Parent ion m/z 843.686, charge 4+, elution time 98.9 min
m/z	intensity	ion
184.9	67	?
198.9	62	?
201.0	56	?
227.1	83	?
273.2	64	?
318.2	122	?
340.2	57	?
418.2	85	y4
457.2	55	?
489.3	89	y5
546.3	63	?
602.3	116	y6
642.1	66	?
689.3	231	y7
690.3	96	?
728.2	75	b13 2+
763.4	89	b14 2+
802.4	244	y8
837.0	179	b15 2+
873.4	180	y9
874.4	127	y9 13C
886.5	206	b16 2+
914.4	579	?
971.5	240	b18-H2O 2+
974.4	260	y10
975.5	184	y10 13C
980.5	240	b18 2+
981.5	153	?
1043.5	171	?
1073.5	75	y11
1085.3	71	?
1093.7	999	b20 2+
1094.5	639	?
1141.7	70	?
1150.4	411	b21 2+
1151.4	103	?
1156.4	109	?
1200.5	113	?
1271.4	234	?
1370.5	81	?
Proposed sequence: NFTGRNDANPETHAFVTSPEIVTALSIAGTLK (fairly confident)
Chemical formula: C148H235N41O49
Monoisotopic mass: 3370.7157 Da
Bond coverage: 14 of 31
Neutral mass: 3370.715 Da

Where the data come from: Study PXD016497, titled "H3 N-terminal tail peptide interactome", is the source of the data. Species: Xenopus laevis. The digesting enzyme was trypsin. Instrument and fragmentation method: Orbitrap Fusion, HCD. The fragment scans are low resolution (about ±0.5 m/z).